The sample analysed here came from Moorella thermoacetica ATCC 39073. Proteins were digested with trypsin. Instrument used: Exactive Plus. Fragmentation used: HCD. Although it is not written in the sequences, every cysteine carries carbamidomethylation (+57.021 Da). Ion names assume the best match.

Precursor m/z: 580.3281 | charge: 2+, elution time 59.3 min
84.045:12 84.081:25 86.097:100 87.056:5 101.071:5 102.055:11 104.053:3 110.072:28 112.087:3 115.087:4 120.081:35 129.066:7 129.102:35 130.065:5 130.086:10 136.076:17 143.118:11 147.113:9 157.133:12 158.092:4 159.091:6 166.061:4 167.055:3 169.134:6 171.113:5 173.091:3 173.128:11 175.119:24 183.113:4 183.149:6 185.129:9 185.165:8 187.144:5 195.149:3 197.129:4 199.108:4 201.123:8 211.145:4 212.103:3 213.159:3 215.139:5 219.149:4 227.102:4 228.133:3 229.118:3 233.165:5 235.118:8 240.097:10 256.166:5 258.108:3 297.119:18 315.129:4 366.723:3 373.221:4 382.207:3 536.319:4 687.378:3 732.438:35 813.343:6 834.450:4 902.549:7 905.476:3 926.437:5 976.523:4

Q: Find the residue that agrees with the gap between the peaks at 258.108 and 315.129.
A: Spacing 57.021 -> glycine (G), residue mass 57.021.

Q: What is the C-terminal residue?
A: R = arginine.

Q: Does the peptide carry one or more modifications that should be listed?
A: No reportable modification.

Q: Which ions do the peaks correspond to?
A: 175.119: y1 +R | 536.319: y4 +TIF | 732.438: y6 +PV | 366.723: y6^2+ | 902.549: y8 +GL | 258.108: b2 +EQ | 315.129: b3 +G | 158.092: y1-NH3 | 240.097: b2-H2O | 297.119: b3-H2O | 102.055: a1 | 143.118: internal-GL-CO | 169.134: internal-PV-CO | 171.113: internal-GL | 173.128: internal-VT-CO | 183.113: internal-VT-H2O | 183.149: internal-LP-CO | 187.144: internal-TI-CO | 197.129: internal-PV | 201.123: internal-VT | 211.145: internal-LP | 215.139: internal-TI | 84.045: imm E-H2O | 86.097: imm L/I | 101.071: imm Q | 112.087: imm R-NH3 | 120.081: imm F

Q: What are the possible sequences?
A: EQGLPVTIFR
Conf.: 98%

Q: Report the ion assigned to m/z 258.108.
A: m/z: 258.108 | Ion: b2 | Description: the first 2 residues (EQ), charge 1+